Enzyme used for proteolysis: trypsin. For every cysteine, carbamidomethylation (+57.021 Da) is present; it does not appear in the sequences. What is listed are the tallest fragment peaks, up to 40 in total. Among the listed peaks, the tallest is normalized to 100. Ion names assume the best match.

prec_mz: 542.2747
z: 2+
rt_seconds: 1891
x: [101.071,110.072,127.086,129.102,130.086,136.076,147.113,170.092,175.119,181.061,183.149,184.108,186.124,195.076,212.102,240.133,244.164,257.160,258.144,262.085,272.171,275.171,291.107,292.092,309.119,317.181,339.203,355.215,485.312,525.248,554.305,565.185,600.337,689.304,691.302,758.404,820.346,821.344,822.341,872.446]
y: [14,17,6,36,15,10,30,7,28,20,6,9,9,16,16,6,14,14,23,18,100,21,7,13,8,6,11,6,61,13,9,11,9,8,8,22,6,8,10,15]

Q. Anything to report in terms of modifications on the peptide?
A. No, none to report.

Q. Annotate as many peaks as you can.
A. y1 (147.113), y2 (275.171), y4 (485.312), y5 (600.337), y7 (758.404), y8 (872.446), b2 (212.102), y1-18 (129.102), y1-17 (130.086), y2-18 (257.160), y2-17 (258.144), b2-17 (195.076), b3-17 (309.119), a2 (184.108), int PIQ (339.203), immonium Q (101.071)

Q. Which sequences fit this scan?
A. NPNGTDPIQK (firm, 99%)

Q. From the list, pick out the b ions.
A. b2.

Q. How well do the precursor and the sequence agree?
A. The error is -0.7 ppm, given a calculated m/z of 542.2751.

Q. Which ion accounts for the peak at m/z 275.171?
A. m/z 275.171, ion y2, the last 2 residues (QK), charge 1+.